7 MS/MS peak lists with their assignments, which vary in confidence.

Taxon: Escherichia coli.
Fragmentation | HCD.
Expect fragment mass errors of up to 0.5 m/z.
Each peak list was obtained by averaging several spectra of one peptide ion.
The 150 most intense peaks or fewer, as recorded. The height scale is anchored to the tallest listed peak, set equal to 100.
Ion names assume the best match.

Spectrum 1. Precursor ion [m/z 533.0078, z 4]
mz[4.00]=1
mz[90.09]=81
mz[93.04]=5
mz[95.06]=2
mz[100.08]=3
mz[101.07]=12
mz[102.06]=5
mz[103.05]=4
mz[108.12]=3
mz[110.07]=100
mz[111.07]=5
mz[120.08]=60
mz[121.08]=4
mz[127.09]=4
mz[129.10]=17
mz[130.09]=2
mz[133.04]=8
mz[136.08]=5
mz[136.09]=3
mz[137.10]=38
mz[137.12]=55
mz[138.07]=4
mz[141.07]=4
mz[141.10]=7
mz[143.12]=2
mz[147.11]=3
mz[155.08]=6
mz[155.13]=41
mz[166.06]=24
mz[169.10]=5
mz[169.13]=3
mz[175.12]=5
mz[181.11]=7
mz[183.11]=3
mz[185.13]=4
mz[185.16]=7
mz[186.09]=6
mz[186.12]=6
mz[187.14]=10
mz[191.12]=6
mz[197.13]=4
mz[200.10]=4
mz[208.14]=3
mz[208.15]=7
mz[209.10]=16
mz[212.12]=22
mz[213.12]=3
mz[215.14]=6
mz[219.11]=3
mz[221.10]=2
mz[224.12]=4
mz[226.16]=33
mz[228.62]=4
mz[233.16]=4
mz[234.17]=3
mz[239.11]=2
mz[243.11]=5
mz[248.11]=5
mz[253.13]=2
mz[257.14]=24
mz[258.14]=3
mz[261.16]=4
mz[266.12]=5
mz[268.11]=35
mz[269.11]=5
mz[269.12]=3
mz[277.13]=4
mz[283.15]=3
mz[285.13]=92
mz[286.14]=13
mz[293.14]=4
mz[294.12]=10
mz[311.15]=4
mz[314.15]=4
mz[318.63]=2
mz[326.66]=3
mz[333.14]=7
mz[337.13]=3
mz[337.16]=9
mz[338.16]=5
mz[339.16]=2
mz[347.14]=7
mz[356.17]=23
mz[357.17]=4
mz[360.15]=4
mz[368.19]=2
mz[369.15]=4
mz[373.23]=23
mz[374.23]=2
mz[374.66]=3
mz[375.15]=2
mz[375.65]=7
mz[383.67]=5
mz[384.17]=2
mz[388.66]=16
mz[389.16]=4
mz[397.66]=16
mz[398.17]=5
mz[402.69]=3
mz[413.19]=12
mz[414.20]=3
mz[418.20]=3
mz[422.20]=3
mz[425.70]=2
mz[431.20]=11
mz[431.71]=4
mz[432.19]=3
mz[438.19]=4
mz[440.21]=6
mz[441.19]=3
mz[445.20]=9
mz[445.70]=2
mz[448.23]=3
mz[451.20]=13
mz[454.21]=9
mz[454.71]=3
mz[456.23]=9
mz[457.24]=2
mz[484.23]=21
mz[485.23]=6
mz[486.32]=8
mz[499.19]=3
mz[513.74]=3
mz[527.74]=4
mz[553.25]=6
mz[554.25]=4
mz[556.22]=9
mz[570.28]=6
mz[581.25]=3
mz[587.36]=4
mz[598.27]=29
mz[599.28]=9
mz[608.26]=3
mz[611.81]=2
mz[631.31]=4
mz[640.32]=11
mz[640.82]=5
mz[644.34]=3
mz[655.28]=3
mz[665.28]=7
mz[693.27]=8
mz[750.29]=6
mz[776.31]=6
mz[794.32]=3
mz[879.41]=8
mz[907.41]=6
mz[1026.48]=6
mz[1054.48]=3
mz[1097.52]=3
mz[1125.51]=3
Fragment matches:
- y3 +FAK[+57.0215], 422.20
- y3++, 212.12
- y5 +T[+57.0215]L, 693.27
- b2 +FH, 285.13
- b3 +A, 356.17
- b4 +G, 413.19
- b5 +A, 484.23
- b6 +N, 598.27
- y1-NH3, 187.14
- a5, 456.23
- a2 or y2-H2O, 257.14
- y4++ or b2-NH3, 268.11
- imm(H), 110.07
- imm(F), 120.08
- b3 iso1, 357.17
- b4 iso1, 414.20
- b5 iso1, 485.23
- b6 iso1, 599.28
Best hit: FHAGANVGCGR[+57.0215]DH[+57.0215]T[+57.0215]LFAK[+57.0215]
Conf.: 80%
Runners-up: FHAGANVGCGR[+57.0215]D[+57.0215]HT[+57.0215]LFAK[+57.0215] (10%); FHAGANVGCGR[+57.0215]D[+57.0215]H[+57.0215]T[+57.0215]LFAK (10%)
Source protein: Large ribosomal subunit protein bL27 (rpmA, P0A7L8); Residues: 45-62

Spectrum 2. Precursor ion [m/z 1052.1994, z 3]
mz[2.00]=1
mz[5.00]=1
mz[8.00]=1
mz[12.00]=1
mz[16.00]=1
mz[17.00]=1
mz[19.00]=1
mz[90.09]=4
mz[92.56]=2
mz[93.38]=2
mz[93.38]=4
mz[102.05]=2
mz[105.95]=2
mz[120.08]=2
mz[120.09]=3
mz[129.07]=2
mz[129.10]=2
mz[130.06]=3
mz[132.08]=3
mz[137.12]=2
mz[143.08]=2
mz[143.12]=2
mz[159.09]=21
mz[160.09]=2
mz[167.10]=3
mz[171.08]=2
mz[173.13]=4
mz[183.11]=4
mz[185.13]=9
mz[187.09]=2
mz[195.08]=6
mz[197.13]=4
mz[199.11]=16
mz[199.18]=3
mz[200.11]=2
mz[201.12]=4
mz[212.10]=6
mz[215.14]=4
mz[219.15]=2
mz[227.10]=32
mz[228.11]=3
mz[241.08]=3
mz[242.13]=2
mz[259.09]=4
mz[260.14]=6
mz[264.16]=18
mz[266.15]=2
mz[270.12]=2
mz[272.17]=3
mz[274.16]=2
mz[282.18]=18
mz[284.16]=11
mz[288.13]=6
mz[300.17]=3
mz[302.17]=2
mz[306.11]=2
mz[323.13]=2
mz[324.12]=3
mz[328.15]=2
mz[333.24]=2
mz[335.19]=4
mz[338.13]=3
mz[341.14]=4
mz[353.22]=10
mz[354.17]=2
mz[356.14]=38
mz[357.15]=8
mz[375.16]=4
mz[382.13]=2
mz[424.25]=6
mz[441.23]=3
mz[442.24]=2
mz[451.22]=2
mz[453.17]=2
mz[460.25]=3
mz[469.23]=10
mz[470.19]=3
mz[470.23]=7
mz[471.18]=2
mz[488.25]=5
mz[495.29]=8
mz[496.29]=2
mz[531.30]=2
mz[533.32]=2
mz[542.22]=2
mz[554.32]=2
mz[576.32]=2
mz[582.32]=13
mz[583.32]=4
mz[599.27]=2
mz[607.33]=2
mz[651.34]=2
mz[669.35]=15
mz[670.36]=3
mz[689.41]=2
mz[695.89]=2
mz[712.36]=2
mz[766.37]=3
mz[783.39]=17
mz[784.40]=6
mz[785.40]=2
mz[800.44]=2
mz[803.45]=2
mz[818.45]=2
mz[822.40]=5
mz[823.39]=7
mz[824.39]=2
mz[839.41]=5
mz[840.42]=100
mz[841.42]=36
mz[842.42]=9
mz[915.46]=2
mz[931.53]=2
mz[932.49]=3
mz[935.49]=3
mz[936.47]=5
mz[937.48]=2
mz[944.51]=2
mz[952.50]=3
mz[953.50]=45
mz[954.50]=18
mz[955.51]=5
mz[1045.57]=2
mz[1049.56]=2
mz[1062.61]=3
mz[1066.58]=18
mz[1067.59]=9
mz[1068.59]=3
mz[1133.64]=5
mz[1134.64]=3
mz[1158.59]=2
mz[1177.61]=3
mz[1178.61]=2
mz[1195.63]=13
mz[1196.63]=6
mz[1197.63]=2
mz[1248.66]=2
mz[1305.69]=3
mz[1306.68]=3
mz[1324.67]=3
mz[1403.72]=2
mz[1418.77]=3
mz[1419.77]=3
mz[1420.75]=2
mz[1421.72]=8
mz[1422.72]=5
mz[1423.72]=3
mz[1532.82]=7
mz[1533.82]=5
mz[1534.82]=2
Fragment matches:
- y5, 542.22
- y20++, 1062.61
- b2 +IS, 201.12
- b4 +TW, 488.25
- y1-NH3, 215.14
- b2-H2O, 183.11
- b3-H2O, 284.16
- a2, 173.13
- a3, 274.16
- imm(W), 159.09
Best hit: ISTWLELM[+57.0215]K[+57.0215]ADGINPEELLGNSSAAAPR[+57.0215]
Conf.: 35%
Runners-up: ISTWLELM[+57.0215]KAD[+57.0215]GINPEELLGNSSAAAPR[+57.0215] (5%); ISTWLELM[+57.0215]KADGINPE[+57.0215]ELLGNSSAAAPR[+57.0215] (5%); ISTWLELM[+57.0215]KADGINPEE[+57.0215]LLGNSSAAAPR[+57.0215] (5%)

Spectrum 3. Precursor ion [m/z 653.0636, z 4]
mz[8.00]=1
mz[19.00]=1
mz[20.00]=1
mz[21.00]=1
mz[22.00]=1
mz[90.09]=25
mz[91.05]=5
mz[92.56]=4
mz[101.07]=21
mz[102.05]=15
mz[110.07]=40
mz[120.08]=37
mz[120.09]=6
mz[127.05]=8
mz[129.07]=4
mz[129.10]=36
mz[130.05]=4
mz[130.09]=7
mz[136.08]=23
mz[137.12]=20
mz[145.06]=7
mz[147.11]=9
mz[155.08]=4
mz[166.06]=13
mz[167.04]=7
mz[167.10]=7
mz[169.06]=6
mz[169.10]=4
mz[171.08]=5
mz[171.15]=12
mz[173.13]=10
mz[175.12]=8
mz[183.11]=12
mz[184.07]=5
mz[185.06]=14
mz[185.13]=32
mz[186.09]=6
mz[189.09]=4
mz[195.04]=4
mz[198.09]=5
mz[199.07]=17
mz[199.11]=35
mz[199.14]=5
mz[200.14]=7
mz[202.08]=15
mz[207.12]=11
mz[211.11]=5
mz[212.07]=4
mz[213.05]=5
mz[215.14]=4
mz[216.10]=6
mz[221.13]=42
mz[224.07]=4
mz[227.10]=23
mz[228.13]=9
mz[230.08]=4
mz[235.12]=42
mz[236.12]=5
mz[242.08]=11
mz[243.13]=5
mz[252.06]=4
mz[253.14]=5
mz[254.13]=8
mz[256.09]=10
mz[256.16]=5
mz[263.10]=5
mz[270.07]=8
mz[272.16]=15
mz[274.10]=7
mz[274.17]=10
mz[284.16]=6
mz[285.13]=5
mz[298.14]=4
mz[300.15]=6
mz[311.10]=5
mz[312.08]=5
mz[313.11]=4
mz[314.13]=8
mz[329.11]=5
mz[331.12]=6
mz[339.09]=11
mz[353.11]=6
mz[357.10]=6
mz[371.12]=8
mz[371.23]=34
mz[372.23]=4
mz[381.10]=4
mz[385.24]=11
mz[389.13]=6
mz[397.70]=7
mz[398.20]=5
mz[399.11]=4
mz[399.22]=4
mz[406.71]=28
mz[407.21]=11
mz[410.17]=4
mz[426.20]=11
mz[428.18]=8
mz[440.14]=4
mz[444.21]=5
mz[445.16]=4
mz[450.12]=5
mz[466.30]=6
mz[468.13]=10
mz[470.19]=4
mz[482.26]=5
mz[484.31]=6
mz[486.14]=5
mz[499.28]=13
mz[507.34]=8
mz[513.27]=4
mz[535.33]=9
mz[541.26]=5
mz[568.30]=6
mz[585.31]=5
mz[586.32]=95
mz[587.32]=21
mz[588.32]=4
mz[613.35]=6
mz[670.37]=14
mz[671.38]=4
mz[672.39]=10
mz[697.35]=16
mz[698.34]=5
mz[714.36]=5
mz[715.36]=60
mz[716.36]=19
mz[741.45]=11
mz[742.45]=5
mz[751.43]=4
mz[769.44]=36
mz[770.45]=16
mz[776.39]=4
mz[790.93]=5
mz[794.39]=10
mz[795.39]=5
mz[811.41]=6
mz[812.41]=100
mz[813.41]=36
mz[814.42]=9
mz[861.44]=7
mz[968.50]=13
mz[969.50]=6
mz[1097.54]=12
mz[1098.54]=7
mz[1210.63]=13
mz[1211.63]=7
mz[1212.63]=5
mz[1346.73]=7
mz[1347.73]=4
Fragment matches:
- y1 +R, 175.12
- b23+++, 812.41
- b2-H2O, 213.05
- b3-H2O, 270.07
- b5-H2O, 486.14
- imm(H), 110.07
Best hit: N[+0.9840]N[+0.9840]GSEVQSLDPHK[+0.9840]IEGVPESNISR
Conf.: 30%
Runners-up: NN[+0.9840]GSEVQSLDPHK[+0.9840]IEGVPESNISR[+0.9840] (15%); NN[+0.9840]GSEVQ[+0.9840]SLDPHK[+0.9840]IEGVPESNISR (5%)

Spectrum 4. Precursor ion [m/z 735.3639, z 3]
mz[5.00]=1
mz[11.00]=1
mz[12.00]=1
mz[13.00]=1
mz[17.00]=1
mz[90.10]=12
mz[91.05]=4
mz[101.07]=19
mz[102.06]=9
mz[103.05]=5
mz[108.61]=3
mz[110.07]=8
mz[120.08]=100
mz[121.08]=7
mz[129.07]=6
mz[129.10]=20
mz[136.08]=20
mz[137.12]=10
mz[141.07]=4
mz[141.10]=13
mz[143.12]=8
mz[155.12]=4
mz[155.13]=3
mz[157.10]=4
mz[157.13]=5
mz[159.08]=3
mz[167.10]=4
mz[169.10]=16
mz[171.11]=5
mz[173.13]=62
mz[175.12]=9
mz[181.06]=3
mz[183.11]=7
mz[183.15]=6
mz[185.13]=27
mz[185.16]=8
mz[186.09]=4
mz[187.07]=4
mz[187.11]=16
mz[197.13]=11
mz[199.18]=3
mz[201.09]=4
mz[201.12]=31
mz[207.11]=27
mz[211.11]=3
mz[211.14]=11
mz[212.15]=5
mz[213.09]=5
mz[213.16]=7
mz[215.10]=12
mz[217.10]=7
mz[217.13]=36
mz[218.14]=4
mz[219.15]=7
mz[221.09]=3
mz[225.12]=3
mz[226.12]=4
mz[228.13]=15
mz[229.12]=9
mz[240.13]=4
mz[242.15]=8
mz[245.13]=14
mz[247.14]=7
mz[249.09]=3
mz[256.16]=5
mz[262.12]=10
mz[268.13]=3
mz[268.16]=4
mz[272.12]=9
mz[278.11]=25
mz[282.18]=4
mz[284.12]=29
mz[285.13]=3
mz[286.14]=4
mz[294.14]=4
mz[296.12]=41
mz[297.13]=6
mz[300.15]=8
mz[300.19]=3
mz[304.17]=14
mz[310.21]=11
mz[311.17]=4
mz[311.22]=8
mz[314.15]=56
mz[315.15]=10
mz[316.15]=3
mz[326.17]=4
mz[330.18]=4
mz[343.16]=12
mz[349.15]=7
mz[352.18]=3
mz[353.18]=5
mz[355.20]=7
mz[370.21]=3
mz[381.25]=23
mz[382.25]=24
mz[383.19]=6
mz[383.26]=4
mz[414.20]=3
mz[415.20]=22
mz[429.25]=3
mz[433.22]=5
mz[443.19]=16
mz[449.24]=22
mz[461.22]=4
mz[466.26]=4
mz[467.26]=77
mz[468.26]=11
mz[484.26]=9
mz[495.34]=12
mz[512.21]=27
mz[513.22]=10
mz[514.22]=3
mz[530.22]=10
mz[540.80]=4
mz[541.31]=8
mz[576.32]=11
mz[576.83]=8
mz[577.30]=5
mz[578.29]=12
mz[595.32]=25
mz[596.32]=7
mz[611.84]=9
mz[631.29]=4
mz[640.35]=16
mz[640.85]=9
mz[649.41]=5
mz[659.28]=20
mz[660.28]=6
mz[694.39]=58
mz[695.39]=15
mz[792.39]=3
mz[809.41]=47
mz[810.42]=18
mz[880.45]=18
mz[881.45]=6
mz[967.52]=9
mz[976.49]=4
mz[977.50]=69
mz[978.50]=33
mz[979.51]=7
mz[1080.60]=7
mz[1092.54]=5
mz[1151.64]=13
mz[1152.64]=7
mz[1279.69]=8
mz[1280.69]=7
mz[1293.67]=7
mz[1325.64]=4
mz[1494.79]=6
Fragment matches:
- y3 +NAR[-17.0265], 343.16
- b6, 694.39
- y1-NH3, 141.10
- y2-H2O, 211.14
- y3-NH3, 326.17
- y12-H2O++, 640.85
- b3-NH3, 296.12
- b4-NH3, 443.19
- b5-NH3, 530.22
- b9-NH3, 976.49
- a1, 101.07
- imm(F), 120.08
- b6 iso1, 695.39
Best hit: QSPFSFVLSFNPADVQPNAR[-17.0265]
Conf.: 45%

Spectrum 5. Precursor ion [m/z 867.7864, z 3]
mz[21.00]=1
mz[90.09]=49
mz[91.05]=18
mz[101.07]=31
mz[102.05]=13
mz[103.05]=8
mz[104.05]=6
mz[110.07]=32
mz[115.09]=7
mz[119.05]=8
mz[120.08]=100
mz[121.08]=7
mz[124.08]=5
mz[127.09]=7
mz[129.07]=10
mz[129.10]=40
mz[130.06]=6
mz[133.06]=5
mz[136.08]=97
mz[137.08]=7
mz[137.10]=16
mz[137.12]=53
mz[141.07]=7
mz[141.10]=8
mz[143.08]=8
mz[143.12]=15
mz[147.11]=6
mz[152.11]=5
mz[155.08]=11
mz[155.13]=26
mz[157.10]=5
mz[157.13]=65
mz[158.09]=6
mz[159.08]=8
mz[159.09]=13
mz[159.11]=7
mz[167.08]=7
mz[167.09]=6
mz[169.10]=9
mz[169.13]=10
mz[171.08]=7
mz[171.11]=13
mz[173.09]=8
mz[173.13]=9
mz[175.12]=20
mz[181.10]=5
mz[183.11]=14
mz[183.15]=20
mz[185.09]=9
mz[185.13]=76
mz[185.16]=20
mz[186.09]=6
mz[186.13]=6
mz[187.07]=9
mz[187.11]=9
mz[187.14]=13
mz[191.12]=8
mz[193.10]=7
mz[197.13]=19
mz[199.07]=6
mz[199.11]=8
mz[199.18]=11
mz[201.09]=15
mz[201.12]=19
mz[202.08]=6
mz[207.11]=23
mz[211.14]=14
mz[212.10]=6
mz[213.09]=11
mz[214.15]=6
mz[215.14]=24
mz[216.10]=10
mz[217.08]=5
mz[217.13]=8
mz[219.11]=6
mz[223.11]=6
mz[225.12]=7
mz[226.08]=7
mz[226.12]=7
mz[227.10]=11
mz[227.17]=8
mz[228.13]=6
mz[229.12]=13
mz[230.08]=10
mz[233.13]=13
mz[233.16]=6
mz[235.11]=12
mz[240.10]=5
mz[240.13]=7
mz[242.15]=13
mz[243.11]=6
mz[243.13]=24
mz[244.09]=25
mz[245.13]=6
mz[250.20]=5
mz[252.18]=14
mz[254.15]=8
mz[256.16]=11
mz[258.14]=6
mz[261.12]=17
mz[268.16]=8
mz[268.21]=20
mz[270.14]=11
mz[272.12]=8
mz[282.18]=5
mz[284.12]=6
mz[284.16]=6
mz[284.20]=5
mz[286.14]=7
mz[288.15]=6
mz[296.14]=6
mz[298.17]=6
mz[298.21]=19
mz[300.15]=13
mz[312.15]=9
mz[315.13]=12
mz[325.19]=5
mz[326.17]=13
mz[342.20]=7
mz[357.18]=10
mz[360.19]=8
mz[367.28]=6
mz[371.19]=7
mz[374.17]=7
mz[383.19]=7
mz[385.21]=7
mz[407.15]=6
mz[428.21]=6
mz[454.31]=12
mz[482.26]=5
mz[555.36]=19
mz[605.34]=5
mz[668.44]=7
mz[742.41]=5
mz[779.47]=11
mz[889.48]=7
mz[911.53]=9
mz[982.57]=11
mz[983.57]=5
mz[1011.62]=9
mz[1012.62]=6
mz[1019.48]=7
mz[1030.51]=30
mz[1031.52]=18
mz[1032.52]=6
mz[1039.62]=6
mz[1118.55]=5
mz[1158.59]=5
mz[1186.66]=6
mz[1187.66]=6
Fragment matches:
- y2 +LK[+0.9840], 261.12
- y3 +V, 360.19
- b2 +AL, 185.13
- b3 +I, 298.21
- y2-H2O, 243.13
- y2-NH3, 244.09
- b2-H2O, 167.08
- b9-H2O, 1011.62
- a2, 157.13
- a3, 270.14
- imm(F), 120.08
- imm(Y), 136.08
Best hit: ALIVTDRFLF[+0.9840]NN[+0.9840]GYADQITSVLK[+0.9840]
Conf.: 40%
Runners-up: ALIVTDRFLF[+0.9840]N[+0.9840]NGYADQITSVLK[+0.9840] (10%); ALIVTDR[+0.9840]FLF[+0.9840]NNGYADQITSVLK[+0.9840] (5%)

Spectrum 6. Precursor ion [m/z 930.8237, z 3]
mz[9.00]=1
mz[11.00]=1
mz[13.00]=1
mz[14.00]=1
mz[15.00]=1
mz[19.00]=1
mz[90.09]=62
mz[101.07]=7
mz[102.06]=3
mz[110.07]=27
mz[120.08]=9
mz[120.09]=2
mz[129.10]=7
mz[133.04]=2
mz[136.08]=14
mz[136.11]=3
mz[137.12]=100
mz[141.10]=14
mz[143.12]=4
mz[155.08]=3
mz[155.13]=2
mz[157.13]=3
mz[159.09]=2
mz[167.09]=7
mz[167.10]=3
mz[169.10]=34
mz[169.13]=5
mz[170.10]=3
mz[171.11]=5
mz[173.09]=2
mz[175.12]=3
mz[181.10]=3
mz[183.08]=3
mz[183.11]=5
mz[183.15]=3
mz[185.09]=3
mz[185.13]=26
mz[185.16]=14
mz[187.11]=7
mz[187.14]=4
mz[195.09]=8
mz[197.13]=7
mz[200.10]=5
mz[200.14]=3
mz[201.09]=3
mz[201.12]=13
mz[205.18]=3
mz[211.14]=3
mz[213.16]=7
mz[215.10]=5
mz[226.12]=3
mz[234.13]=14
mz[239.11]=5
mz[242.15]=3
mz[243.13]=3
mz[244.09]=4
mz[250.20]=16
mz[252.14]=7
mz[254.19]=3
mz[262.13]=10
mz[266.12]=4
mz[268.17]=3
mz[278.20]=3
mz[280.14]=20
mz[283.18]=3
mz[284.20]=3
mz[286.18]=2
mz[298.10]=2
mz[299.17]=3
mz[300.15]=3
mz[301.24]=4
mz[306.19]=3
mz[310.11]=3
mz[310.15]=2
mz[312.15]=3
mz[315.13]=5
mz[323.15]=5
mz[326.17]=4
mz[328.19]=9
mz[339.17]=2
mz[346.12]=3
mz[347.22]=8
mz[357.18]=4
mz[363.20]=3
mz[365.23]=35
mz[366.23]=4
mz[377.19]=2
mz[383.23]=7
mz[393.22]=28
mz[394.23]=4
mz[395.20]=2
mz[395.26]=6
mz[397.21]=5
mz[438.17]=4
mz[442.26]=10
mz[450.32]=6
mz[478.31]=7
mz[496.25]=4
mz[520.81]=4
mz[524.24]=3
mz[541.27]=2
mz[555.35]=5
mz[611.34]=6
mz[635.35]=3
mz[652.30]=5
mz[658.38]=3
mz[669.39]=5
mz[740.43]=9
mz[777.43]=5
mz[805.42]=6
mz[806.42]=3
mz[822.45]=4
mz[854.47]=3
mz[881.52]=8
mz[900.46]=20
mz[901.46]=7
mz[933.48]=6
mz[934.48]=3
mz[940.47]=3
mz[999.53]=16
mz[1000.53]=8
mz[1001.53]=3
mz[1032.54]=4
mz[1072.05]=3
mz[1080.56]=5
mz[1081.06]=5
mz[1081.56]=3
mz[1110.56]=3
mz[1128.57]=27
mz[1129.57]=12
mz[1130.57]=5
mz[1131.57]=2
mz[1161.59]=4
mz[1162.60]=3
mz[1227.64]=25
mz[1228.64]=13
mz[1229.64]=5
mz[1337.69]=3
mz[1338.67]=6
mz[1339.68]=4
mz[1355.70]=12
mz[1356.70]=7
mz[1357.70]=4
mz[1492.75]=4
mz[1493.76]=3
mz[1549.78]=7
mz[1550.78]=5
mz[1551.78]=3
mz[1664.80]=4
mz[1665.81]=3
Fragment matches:
- b2 +LK, 242.15
- b3 +D, 357.18
- b10, 1080.56
- a4, 442.26
Best hit: LKDLPAITLDGH[+57.0215]QVE[+57.0215]VC[+57.0215]ANIGTVR[+57.0215]
Conf.: 20%
Runners-up: [+57.0215]-LKDLPAITLDGH[+57.0215]QVEVC[+57.0215]ANIGTVR[+57.0215] (10%)

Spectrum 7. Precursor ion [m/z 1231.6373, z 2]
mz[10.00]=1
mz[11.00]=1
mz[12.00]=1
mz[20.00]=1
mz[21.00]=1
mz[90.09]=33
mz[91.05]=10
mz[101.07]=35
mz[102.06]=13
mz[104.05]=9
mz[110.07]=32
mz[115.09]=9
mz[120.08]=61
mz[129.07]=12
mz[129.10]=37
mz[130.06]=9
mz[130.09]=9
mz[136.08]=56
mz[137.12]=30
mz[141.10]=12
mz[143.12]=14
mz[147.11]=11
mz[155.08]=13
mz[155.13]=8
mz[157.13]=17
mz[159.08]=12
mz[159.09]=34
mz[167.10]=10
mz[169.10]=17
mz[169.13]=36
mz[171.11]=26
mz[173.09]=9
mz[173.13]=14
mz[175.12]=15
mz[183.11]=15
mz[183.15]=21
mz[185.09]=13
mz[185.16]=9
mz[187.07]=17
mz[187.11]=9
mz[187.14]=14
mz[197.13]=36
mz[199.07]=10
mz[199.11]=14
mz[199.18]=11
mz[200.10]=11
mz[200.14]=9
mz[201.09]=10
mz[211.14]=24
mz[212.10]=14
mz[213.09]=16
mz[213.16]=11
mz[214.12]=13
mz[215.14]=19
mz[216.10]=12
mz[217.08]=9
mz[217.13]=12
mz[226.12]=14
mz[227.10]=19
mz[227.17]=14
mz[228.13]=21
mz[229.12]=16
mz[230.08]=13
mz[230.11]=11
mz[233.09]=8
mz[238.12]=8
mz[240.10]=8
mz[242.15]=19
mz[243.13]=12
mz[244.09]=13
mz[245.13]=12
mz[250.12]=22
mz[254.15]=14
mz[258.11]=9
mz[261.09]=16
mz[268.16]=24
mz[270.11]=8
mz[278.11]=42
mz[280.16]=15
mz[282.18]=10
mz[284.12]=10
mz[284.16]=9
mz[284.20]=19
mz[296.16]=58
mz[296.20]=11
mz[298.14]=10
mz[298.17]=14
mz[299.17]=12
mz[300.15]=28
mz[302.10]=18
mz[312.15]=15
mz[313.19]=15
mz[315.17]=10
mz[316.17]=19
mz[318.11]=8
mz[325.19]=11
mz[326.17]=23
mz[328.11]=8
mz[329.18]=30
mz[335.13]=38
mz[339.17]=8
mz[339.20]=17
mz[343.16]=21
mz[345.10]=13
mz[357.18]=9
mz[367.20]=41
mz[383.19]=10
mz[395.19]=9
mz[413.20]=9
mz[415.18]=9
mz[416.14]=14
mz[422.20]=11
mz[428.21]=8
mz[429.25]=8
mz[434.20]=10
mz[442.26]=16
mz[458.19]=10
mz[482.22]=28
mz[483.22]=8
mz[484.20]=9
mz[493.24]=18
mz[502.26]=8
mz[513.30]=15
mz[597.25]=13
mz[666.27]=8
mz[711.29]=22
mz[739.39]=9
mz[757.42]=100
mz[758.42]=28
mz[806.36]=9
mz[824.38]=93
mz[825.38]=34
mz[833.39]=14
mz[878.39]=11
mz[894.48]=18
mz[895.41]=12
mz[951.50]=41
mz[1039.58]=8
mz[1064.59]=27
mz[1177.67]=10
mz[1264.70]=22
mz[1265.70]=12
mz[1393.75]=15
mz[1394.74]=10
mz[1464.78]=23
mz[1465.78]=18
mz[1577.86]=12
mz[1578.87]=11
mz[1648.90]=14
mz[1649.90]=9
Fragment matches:
- y2 +GR[-17.0265], 215.14
- y3 +S, 302.10
- y4 +I, 415.18
- y1-NH3, 141.10
- y2-H2O, 197.13
- y3-H2O, 284.12
- b2-NH3, 183.15
- b3-NH3, 296.16
- b4-NH3, 367.20
- b5-NH3, 482.22
- b6-NH3, 597.25
- b7-NH3, 711.29
- b8-NH3, 824.38
- b9-H2O, 894.48
- b16-H2O, 1577.86
- a1, 101.07
- imm(H), 110.07
- imm(F), 120.08
- b5-NH3 iso1, 483.22
- b8-NH3 iso1, 825.38
- b16-H2O iso1, 1578.87
Best hit: QALADDNLALAESLLGHPFAISGR[-17.0265]
Conf.: 60%